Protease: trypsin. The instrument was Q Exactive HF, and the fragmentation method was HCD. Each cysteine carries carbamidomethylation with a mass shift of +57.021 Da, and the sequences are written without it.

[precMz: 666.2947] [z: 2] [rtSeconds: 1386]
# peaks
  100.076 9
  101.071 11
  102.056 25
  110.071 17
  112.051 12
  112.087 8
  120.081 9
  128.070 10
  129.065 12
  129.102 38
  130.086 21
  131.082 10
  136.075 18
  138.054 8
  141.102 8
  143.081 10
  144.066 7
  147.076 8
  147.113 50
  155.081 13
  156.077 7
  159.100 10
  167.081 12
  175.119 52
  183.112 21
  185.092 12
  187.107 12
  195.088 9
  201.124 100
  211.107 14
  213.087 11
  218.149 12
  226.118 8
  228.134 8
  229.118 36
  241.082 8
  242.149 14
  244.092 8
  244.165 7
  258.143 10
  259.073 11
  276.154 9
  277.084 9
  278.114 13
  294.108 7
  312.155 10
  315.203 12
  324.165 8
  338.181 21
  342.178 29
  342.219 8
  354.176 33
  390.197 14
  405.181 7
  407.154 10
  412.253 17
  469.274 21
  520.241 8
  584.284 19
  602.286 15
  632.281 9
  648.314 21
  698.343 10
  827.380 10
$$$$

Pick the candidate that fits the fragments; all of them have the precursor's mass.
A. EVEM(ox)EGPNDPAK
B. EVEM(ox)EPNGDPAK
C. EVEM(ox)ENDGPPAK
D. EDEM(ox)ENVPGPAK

C
Matched b and y ions: 6 for A, 6 for B, 8 for C and 4 for D.

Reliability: 0.99
Annotation: 102.056 (a(1)), 129.102 (y(1)-H2O), 130.086 (y(1)-NH3), 147.113 (y(1)), 201.124 (a(2)), 211.107 (b(2)-H2O), 218.149 (y(2)), 229.118 (b(2)), 315.203 (y(3)), 412.253 (y(4)), 469.274 (y(5)), 698.343 (y(7)), 827.380 (y(8))